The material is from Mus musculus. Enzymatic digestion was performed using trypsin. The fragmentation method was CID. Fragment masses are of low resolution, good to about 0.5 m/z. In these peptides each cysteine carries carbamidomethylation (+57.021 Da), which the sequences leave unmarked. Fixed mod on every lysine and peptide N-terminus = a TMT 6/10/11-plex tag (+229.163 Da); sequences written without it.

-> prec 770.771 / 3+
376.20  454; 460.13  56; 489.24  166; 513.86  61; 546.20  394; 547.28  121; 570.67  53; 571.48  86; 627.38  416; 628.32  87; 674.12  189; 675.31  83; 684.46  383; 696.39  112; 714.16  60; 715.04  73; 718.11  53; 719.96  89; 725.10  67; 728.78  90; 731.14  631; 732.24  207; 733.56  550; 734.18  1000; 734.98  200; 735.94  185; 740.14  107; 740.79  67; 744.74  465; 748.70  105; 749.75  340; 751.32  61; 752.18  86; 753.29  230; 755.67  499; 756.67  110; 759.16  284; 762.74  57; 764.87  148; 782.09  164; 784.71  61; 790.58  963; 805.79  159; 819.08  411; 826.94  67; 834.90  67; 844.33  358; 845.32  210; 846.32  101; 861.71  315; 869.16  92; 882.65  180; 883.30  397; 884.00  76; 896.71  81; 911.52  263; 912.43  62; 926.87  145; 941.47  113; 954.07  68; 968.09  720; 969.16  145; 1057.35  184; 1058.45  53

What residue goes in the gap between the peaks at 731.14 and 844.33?
A difference of 113.19 is observed; it matches leucine or isoleucine (L/I), residue mass 113.08.

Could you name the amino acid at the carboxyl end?
K, that is, lysine.

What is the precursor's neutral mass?
2309.291 Da, found by subtracting 1.00728 from the m/z and multiplying the difference by 3.

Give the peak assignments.
376.20 -> y(1)+, 489.24 -> y(2)+, 546.20 -> y(3)+, 547.28 -> y(3)+ isotope, 570.67 -> b(8)++, 627.38 -> b(9)++, 674.12 -> y(4)+, 675.31 -> y(4)+ isotope, 684.46 -> b(10)++, 714.16 -> y(5)-NH3+, 731.14 -> y(5)+, 732.24 -> y(5)+ isotope, 734.18 -> b(11)++, 764.87 -> prec-H2O+++, 790.58 -> b(12)++, 819.08 -> b(13)++, 844.33 -> y(6)+, 845.32 -> y(6)+ isotope, 883.30 -> b(14)++, 911.52 -> b(15)++, 968.09 -> b(16)++, 1057.35 -> y(8)+, 1058.45 -> y(8)+ isotope

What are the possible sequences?
1. MTHNALENINVIGQGLK (confidence 99%)

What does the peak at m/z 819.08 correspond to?
Ion: b(13)++. m/z: 819.08. Corresponds to the first 13 residues (MTHNALENINVIG), charge 2+.

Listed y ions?
y1, y2, y3, y4, y5, y6 and y8.

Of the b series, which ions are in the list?
b8, b9, b10, b11, b12, b13, b14, b15 and b16.